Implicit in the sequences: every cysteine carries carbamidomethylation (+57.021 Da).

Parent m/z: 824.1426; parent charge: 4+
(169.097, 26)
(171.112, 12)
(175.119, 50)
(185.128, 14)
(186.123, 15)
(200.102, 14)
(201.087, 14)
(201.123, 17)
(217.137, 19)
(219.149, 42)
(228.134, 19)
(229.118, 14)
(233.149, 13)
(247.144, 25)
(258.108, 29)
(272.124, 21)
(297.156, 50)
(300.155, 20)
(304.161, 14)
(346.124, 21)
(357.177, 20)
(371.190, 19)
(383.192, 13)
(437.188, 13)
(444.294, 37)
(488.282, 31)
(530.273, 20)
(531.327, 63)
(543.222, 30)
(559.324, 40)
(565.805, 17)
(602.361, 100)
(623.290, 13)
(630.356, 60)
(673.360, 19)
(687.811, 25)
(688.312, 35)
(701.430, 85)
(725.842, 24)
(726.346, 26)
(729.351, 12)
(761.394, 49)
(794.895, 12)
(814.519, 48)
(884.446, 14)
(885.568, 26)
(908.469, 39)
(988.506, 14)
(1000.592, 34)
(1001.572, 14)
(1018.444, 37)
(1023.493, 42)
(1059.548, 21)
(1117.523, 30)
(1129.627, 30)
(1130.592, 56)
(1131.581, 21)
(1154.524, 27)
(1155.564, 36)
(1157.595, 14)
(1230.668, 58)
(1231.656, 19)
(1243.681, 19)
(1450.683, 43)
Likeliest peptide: MLDEKGDSAAVQEVAAEVPAQMDFMAAALER
Confidence: 90%
Other contenders: n/a
Elemental formula: C139H225N37O49S3
Monoisotopic mass: 3292.5414 Da
Mass error: -0.0 ppm
Protein match: Peptidase, M23/M37 family (SPO2230, Q5LR99)
Species: Ruegeria pomeroyi
Neutral mass: 3292.541 Da
Residues whose order the peaks leave open: M1-A10, V14-V18, P19-Q21, A28-L29
Marked peaks:
(169.097, 26) <?>
(171.112, 12) <?>
(175.119, 50) <y(1)>
(185.128, 14) <?>
(186.123, 15) <?>
(200.102, 14) <?>
(201.087, 14) <?>
(201.123, 17) <?>
(217.137, 19) <a(2)>
(219.149, 42) <?>
(228.134, 19) <?>
(229.118, 14) <?>
(233.149, 13) <?>
(247.144, 25) <?>
(258.108, 29) <?>
(272.124, 21) <internal-AAE>
(297.156, 50) <internal-PAQ>
(300.155, 20) <internal-EVA>
(304.161, 14) <y(2)>
(346.124, 21) <?>
(357.177, 20) <internal-VQE>
(371.190, 19) <internal-EVAA>
(383.192, 13) <?>
(437.188, 13) <?>
(444.294, 37) <?>
(488.282, 31) <y(4)>
(530.273, 20) <?>
(531.327, 63) <?>
(543.222, 30) <internal-PAQMD>
(559.324, 40) <y(5)>
(565.805, 17) <?>
(602.361, 100) <?>
(623.290, 13) <b(12)++>
(630.356, 60) <y(6)>
(673.360, 19) <?>
(687.811, 25) <b(13)++>
(688.312, 35) <b(13)++ M+1>
(701.430, 85) <?>
(725.842, 24) <y(13)++>
(726.346, 26) <y(13)++ M+1>
(729.351, 12) <?>
(761.394, 49) <y(7)>
(794.895, 12) <?>
(814.519, 48) <?>
(884.446, 14) <?>
(885.568, 26) <?>
(908.469, 39) <y(8)>
(988.506, 14) <?>
(1000.592, 34) <?>
(1001.572, 14) <?>
(1018.444, 37) <b(10)>
(1023.493, 42) <y(9)>
(1059.548, 21) <?>
(1117.523, 30) <b(11)>
(1129.627, 30) <?>
(1130.592, 56) <?>
(1131.581, 21) <?>
(1154.524, 27) <y(10)>
(1155.564, 36) <?>
(1157.595, 14) <?>
(1230.668, 58) <?>
(1231.656, 19) <?>
(1243.681, 19) <?>
(1450.683, 43) <y(13)>

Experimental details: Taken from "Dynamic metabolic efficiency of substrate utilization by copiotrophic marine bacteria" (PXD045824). The study covers Alteromonas macleodii and Ruegeria pomeroyi DSS-3. The digestion used trypsin. Instrument: Orbitrap Fusion.